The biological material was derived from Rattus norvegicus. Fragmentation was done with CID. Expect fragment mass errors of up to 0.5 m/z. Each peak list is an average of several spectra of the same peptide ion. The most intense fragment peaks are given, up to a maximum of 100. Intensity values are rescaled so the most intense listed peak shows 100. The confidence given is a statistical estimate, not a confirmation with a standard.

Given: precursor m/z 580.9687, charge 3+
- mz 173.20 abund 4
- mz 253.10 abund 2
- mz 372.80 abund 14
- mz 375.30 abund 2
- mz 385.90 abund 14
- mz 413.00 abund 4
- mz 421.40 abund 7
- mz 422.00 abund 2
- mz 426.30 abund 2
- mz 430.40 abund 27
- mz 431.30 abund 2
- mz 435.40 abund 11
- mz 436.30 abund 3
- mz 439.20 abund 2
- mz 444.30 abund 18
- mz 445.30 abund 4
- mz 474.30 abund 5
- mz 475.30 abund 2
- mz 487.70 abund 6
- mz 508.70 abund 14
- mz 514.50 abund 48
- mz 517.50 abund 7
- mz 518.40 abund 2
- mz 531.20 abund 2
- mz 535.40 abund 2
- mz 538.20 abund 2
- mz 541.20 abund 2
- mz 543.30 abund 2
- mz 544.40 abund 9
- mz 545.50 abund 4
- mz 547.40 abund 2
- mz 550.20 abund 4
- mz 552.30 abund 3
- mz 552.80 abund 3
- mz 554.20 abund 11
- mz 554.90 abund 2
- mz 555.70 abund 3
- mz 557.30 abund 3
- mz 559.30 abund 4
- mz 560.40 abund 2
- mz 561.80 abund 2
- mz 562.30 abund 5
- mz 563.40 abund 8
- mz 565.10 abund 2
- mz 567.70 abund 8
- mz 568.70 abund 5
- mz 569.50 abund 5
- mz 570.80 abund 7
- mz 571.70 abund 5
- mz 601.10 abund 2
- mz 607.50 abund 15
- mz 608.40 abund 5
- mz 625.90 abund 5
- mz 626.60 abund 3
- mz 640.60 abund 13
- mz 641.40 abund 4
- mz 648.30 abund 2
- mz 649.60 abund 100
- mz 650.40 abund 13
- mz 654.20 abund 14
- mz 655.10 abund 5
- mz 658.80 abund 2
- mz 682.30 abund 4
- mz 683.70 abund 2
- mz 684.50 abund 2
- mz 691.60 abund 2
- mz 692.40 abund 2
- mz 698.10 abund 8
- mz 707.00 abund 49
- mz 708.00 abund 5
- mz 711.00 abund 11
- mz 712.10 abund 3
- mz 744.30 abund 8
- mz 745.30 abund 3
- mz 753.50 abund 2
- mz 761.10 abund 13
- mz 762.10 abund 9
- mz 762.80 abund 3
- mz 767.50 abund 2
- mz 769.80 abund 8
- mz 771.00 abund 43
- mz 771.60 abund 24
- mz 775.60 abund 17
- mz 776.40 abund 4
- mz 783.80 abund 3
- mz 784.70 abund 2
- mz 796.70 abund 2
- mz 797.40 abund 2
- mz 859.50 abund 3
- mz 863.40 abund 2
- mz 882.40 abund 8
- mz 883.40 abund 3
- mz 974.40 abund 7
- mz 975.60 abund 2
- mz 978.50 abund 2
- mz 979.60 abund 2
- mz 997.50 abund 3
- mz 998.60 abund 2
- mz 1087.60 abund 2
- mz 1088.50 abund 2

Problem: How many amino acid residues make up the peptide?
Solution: Residue count: 15.

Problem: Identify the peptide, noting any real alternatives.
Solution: SLKDPLLDDHGDFIR, 0.99

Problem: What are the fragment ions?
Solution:
y11 2+	649.60
y12 2+	707.00
y13 3+	514.50
y13 2+	771.00
y7 2+	430.40
b4	444.30
y5	607.50
y6 2+	372.80
b12 2+ or b6	654.20
y11-H2O 2+	640.60
y3	435.40
y9 2+	544.40
y12-H2O 2+	698.10
y6	744.30
b8	882.40
y8	974.40
y5 isotope	608.40
y4	550.20
b4 isotope	445.30
a2	173.20
b9	997.50
y7	859.50
b8 isotope	883.40
y6 isotope	745.30
y3 isotope	436.30
y8 isotope	975.60
y9	1087.60
b5	541.20
b4-H2O	426.30
b9 isotope	998.60
b7	767.50

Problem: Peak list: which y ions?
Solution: y3, y4, y5, y6, y7, y8, y9, y11, y12 and y13.

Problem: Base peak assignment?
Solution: The identity of the m/z 649.60 peak is y11 2+: the last 11 residues (PLLDDHGDFIR), charge 2+.

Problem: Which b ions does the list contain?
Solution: b4, b5, b7, b8 and b9.

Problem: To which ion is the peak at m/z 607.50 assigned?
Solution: The peak at m/z 607.50 is y5: the last 5 residues (GDFIR), charge 1+.